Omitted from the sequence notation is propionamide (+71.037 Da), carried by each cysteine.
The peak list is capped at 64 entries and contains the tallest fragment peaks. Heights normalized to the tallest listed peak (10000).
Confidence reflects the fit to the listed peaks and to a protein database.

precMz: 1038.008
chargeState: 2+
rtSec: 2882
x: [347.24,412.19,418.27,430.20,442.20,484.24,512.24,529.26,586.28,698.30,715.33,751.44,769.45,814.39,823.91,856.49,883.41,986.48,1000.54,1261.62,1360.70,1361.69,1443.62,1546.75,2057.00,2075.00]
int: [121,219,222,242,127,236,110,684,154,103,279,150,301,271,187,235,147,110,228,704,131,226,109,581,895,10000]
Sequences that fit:
#1 DISNVGEVSCGSSHTIALSK - 99%
Modified residues: only the fixed ones
Theoretical neutral mass: 2074.0001 Da
Matched intensity: 87%
Backbone bonds with an ion: 10 of 19
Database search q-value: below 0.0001
Precursor neutral mass: 2074.001 Da
Fragment matches: y4 (418.27); b4 (430.20); b5-NH3 (512.24); b5 (529.26); b6 (586.28); b7-NH3 (698.30); b7 (715.33); y7-H2O (751.44); y7 (769.45); b8 (814.39); y8 (856.49); b9-H2O (883.41); y10 (1000.54); y12 (1261.62); y13 (1360.70); b14 (1443.62); y15 (1546.75); p (2075.00)

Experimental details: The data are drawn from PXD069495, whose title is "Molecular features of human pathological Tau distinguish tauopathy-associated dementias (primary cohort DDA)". The specimen is from Homo sapiens. Conditions of this sample: material: cerebral cortex; clinical group: chronic traumatic encephalopathy; extract: sarkosyl-insoluble fraction. Proteins were digested with trypsin. The instrument was timsTOF Pro.